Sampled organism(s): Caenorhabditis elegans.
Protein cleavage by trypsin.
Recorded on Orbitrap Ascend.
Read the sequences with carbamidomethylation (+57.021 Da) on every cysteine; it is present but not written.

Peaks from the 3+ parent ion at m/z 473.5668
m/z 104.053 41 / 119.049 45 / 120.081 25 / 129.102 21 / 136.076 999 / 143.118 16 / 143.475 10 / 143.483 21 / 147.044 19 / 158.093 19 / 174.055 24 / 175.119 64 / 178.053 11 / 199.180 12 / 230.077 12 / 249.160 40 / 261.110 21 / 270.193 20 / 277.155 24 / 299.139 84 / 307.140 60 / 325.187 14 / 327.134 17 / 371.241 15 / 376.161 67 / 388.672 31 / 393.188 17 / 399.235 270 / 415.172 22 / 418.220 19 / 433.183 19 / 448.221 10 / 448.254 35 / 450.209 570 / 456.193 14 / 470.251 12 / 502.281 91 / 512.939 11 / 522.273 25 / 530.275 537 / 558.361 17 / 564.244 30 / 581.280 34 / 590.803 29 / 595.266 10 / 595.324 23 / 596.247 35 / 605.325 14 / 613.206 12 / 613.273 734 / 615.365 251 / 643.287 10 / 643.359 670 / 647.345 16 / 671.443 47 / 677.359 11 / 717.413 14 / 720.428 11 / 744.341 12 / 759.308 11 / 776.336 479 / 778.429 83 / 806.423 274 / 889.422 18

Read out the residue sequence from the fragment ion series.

The precursor m/z of 473.5668 at charge 3+ translates to a neutral mass of 1417.679 Da.

y series, C-terminal residue first, counted from water plus a proton (19.018):
y1 175.119: +156.101 = R
y? 393.188: +218.069 = a gap that could be A + M(+15.99), or M + S
y? 450.209: +57.021 = G
y? 613.273: +163.064 = Y
y? 776.336: +163.063 = Y
y? 889.422: +113.086 = L/I
Gap from the last y ion to MH+: 529.26 = an unresolved gap

Reading from the N-terminal end, the b series starts at a proton (1.007):
b2 270.193: +269.186 = a gap that could be L/I + R
b3 399.235: +129.042 = E
b4 530.275: +131.040 = M
b5 643.359: +113.084 = L/I
b6 806.423: +163.064 = Y

Together the steps give <gap 269.186>EMLYYG<gap 218.069>R, with each open stretch written as its mass. L = Leu or Ile.

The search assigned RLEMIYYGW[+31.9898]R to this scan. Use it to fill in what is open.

RL accounts for the 269.186 gap (calc. 269.185).
W[+31.9898] accounts for the 218.069 gap (calc. 218.069).
Total: 1417.681 Da calculated, 1417.679 Da from the precursor.

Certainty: high, 90%
Fragment ions:
104.05: imm(M)
136.08: imm(Y)
158.09: y_1-NH3
175.12: y_1
249.16: IY-CO internal
270.19: b_2
277.16: IY internal
299.14: YY-CO internal
307.14: y_4^2
327.13: YY internal
371.24: a_3
376.16: y_2-NH3
388.67: y_5^2
393.19: y_2
399.24: b_3
433.18: y_3-NH3
450.21: y_3
502.28: a_4
530.28: b_4
595.27: y_4-H2O
596.25: y_4-NH3
613.27: y_4
615.37: a_5
643.36: b_5
759.31: y_5-NH3
776.34: y_5
778.43: a_6
806.42: b_6
889.42: y_6